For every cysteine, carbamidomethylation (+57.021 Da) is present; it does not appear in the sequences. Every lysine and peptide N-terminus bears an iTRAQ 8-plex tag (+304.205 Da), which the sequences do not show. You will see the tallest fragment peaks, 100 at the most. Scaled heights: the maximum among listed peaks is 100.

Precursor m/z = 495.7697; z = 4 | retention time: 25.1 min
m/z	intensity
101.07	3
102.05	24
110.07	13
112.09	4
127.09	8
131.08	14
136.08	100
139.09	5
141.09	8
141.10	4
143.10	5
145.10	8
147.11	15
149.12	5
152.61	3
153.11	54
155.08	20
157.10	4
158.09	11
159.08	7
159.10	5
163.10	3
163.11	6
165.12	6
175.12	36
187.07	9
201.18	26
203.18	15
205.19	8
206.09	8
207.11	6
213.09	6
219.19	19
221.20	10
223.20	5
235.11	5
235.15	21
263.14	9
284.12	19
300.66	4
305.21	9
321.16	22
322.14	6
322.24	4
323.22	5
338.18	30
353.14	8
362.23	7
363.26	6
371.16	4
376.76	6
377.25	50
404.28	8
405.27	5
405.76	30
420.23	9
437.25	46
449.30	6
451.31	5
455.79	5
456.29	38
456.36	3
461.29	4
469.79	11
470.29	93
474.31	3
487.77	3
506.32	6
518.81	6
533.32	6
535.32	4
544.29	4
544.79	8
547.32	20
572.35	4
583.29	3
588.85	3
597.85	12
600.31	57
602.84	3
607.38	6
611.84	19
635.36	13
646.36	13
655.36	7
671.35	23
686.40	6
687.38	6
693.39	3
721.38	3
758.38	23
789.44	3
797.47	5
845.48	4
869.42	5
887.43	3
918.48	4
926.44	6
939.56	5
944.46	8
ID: unknown
Observed mass: 1979.050 Da

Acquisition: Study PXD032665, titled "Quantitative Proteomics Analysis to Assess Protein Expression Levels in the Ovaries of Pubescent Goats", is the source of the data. Sample: Capra hircus. Sample conditions: strain: Anhui white goat; material: ovary; itraq mix: prepubertal and pubertal ovaries. The peptides come from proteins digested with trypsin. Acquired on Q Exactive HF.